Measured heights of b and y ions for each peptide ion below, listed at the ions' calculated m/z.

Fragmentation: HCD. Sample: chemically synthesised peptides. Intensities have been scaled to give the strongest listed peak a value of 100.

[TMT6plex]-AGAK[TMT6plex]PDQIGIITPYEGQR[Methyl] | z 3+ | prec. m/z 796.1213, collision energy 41
1600.833 (4) y14
1388.753 (5) y12
1296.768 (1) b9
1260.695 (2) y11
1147.611 (8) y10
1126.662 (2) b7
1090.589 (2) y9
998.604 (3) b6
977.505 (7) y8
864.421 (7) y7
812.495 (2) b12^2
786.524 (4) b4
763.373 (14) y6
761.971 (3) b11^2
705.429 (12) b10^2
666.321 (3) y5
648.887 (40) b9^2
620.377 (10) b8^2
563.835 (30) b7^2
503.257 (5) y4
499.805 (100) b6^2
429.266 (13) b3
393.766 (19) b4^2
382.190 (2) y6^2
374.215 (26) y3
358.229 (9) b2
317.193 (1) y2
301.207 (13) b1
189.135 (32) y1

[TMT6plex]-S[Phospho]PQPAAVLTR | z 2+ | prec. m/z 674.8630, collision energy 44
1174.607 (2) b9
952.557 (39) y9
861.407 (4) b6
855.505 (6) y8
790.370 (4) b5
727.446 (49) y7
630.393 (7) y6
622.280 (20) b3
559.356 (9) y5
488.319 (9) y4
397.169 (33) b1
389.251 (14) y3
276.167 (13) y2
175.119 (100) y1

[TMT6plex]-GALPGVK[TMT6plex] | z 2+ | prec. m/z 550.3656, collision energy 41
742.502 (12) y5
724.456 (7) b6
629.418 (100) y4
625.387 (12) b5
532.366 (11) y3
475.344 (5) y2
471.313 (65) b3
376.276 (39) y1
358.229 (76) b2
287.192 (16) b1

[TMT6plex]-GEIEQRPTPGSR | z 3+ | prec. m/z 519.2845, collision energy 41
898.485 (2) y8
786.419 (11) b5
770.427 (4) y7
691.367 (14) b11^2
658.361 (51) b4
647.851 (14) b10^2
635.331 (2) y11^2
614.326 (80) y6
570.810 (21) y10^2
529.318 (41) b3
520.290 (2) b7^2
517.273 (8) y5
514.268 (2) y9^2
471.764 (18) b6^2
449.746 (48) y8^2
416.234 (100) b2
385.717 (4) y7^2
319.172 (4) y3
307.666 (3) y6^2
287.192 (6) b1
262.151 (2) y2
259.140 (4) y5^2
208.616 (3) y4^2
175.119 (31) y1

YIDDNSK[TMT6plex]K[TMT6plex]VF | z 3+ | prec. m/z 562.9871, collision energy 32
762.445 (13) y9^2
711.903 (3) b8^2
705.903 (100) y8^2
648.390 (14) y7^2
622.413 (3) y3
590.876 (10) y6^2
533.855 (4) y5^2
490.339 (2) y4^2
392.182 (1) b3
277.155 (4) b2
166.086 (2) y1

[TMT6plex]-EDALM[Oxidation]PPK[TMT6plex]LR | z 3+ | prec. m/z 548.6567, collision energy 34
839.566 (33) y5
805.396 (17) b5
735.426 (17) b9^2
658.361 (83) b4
643.379 (17) y9^2
585.865 (67) y8^2
545.277 (83) b3
474.240 (100) b2
420.287 (67) y5^2
359.213 (17) b1
175.119 (50) y1

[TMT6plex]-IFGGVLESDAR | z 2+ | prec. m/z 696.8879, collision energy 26
703.434 (11) b5
690.342 (2) y6
604.366 (4) b4
577.258 (1) y5
547.344 (3) b3
490.323 (8) b2
448.215 (8) y4
361.183 (1) y3
343.254 (22) b1
246.156 (100) y2
175.119 (9) y1

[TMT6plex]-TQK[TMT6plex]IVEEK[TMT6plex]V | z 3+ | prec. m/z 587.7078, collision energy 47
945.582 (27) y6
929.618 (15) b4
832.498 (50) y5
816.534 (36) b3
733.429 (81) y4
643.890 (25) b7^2
604.387 (54) y3
579.368 (34) b6^2
514.847 (37) b5^2
475.344 (75) y2
465.313 (49) b4^2
459.276 (72) b2
408.771 (100) b3^2
331.218 (75) b1

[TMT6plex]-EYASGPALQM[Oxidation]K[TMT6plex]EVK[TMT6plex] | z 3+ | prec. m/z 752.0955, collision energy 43
1146.599 (5) b9
1018.541 (15) b8
961.645 (5) y4
905.457 (26) b7
834.419 (6) b6
737.367 (41) b5
680.345 (26) b4
604.387 (16) y3
593.313 (43) b3
522.276 (56) b2
481.326 (10) y4^2
475.344 (30) y2
376.276 (51) y1
359.213 (100) b1